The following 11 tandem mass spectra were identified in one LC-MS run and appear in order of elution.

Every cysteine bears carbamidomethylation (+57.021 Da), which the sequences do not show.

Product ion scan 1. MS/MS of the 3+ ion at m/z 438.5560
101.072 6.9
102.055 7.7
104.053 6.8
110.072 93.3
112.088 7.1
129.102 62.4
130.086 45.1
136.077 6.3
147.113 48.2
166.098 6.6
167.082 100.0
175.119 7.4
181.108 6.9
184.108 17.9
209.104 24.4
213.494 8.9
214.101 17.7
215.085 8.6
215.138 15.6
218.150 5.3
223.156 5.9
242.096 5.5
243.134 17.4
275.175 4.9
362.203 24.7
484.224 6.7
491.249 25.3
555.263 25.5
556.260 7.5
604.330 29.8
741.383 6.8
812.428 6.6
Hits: {"QMLEAHIESGAK": 0.99}
Share of listed intensity explained: 71%
Cleavages seen: 8 of 11
Protein match: Glucose-1-phosphate adenylyltransferase (glgC, A0ACD4BAA2)
Interpreted peaks: 101.072: a1, 102.055: immonium E, 104.053: immonium M, 110.072: immonium H, 129.102: y1-H2O, 130.086: y1-NH3, 147.113: y1, 181.108: AH-CO internal, 209.104: AH internal, 215.138: LE-CO internal, 218.150: y2, 242.096: b2-H2O, 243.134: LE internal, 275.175: y3, 362.203: y4, 484.224: b4-H2O, 491.249: y5, 555.263: b5-H2O, 604.330: y6, 741.383: y7, 812.428: y8

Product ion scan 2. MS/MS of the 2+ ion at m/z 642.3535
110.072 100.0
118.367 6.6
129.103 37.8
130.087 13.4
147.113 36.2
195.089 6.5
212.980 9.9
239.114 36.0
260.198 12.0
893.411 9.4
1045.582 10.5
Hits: {"HTAQDGTVTILK": 0.90}
Share of listed intensity explained: 92%
Cleavages seen: 3 of 11
Interpreted peaks: 110.072: immonium H, 129.103: y1-H2O, 130.087: y1-NH3, 147.113: y1, 239.114: b2, 260.198: y2, 893.411: b9-H2O, 1045.582: y10

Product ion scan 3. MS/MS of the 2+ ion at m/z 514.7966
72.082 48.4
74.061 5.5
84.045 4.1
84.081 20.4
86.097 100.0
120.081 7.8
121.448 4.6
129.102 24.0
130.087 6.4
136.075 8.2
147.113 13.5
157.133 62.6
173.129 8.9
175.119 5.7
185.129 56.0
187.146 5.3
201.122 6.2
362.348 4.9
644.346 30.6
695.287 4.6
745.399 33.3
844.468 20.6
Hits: {"AIVTGGAGGIGR": 0.90}
Share of listed intensity explained: 78%
Cleavages seen: 4 of 11
Interpreted peaks: 72.082: immonium V, 74.061: immonium T, 86.097: immonium L/I, 157.133: a2, 173.129: VT-CO internal, 175.119: y1, 185.129: b2, 201.122: VT internal, 644.346: y8, 745.399: y9, 844.468: y10

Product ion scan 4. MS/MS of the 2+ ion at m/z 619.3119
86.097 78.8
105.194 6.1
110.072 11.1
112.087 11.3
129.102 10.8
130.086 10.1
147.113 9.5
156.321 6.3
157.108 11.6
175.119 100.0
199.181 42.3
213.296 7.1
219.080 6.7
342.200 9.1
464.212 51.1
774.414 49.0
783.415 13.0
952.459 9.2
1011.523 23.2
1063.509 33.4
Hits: {"REFIIDSSDR": 0.90}
Share of listed intensity explained: 71%
Cleavages seen: 3 of 9
Interpreted peaks: 86.097: immonium L/I, 112.087: immonium R-NH3, 157.108: y1-H2O, 175.119: y1, 342.200: IID internal, 464.212: y4, 774.414: b6, 952.459: y8, 1063.509: b9

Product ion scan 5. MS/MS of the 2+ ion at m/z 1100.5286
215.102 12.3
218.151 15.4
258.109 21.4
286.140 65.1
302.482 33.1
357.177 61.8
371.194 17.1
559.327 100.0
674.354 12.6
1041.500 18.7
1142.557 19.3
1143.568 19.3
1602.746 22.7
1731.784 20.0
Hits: {"VDAAIESGSEVTGFYDPMIAK": 0.90}
Share of listed intensity explained: 83%
Cleavages seen: 8 of 20
Interpreted peaks: 215.102: b2, 218.151: y2, 258.109: DAA internal, 286.140: b3, 357.177: b4, 371.194: DAAI internal, 559.327: y5, 674.354: y6, 1041.500: y9, 1142.557: y10, 1143.568: y10 M+1

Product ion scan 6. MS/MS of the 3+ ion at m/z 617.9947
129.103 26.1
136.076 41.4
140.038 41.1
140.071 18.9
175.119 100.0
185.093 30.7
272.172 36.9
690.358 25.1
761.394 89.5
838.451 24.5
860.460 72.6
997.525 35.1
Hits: {"QTLDNLAVHVAEMAIAR": 0.90}
Share of listed intensity explained: 59%
Cleavages seen: 5 of 16
Interpreted peaks: 175.119: y1, 690.358: y6, 761.394: y7, 860.460: y8, 997.525: y9

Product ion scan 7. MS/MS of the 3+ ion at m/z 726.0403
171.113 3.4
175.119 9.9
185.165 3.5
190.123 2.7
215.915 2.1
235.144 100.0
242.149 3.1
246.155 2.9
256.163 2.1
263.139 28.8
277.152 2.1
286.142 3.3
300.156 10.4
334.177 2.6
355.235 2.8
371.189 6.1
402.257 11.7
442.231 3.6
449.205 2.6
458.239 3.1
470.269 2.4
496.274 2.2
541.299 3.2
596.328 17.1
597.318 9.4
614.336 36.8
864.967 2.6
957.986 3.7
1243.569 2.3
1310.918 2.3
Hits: {"YVADLAAVLTEVAMDPDRAR": 0.90}
Share of listed intensity explained: 85%
Cleavages seen: 7 of 19
Interpreted peaks: 171.113: VA internal, 175.119: y1, 235.144: a2, 242.149: AAV internal, 246.155: y2, 256.163: LAA internal, 263.139: b2, 286.142: VAD internal, 300.156: ADL internal, 334.177: b3, 355.235: LAAV internal, 371.189: ADLA internal, 402.257: y3, 449.205: b4, 596.328: y5-H2O, 614.336: y5, 1243.569: y11-NH3

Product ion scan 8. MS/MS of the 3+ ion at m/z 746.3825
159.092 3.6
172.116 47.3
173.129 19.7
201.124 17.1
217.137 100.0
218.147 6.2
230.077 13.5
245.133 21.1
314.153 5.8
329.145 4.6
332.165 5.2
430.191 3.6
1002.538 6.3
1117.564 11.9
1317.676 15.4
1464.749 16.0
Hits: {"MLSLDNVFSIDELREWAAK": 0.90}
Share of listed intensity explained: 77%
Cleavages seen: 7 of 18
Protein match: DNA ligase (ligA, A0AAJ5SGP7)
Interpreted peaks: 159.092: immonium W, 201.124: y2-NH3, 217.137: a2, 218.147: y2, 230.077: DN internal, 245.133: b2, 314.153: b3-H2O, 329.145: DNV internal, 332.165: b3, 430.191: SLDN internal, 1002.538: y8, 1117.564: y9, 1317.676: y11, 1464.749: y12

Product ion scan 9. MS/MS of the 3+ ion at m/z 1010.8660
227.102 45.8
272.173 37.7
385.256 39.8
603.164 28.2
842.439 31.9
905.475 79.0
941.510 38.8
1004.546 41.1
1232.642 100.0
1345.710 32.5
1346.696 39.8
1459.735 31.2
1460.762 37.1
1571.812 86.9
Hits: {"DRLSEAGLVFSGLNPELDLVEYVELPR": 0.90}
Share of listed intensity explained: 84%
Cleavages seen: 9 of 26
Interpreted peaks: 227.102: PE internal, 272.173: y2, 385.256: y3, 842.439: b8, 905.475: y7, 941.510: b9, 1004.546: y8, 1232.642: b12, 1345.710: b13, 1459.735: b14, 1571.812: y13

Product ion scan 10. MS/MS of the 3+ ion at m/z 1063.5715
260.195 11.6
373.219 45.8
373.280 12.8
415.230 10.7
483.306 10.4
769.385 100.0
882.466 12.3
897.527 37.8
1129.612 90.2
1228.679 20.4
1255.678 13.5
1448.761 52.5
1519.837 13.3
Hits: {"RLNVPFAVADATALTEAGYVGEDVENILLK": 0.90}
Share of listed intensity explained: 60%
Cleavages seen: 8 of 29
Interpreted peaks: 260.195: y2, 373.280: y3, 415.230: VPFA internal, 483.306: b4, 897.527: b8, 1129.612: y10, 1228.679: y11, 1255.678: b12, 1448.761: y13

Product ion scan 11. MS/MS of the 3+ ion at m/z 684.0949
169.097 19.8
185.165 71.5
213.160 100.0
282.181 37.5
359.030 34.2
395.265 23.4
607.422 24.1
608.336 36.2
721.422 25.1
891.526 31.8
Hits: {"IVLPALIAPVTAGLIAFAATK": 0.90}
Share of listed intensity explained: 92%
Cleavages seen: 5 of 20
Protein match: Inorganic phosphate transporter (NMQ05_10505, A0ACD4B1W1)
Interpreted peaks: 169.097: PA internal, 185.165: a2, 213.160: b2, 282.181: LPA internal, 395.265: LPAL internal, 607.422: b6, 608.336: y6, 721.422: y7, 891.526: y9

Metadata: The sample derives from Microbacterium sp. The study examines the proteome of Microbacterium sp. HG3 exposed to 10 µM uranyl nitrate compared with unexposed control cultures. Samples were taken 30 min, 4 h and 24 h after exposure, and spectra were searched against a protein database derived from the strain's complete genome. Experimental condition: strain: HG3. enzyme=trypsin. The instrument was Q Exactive HF.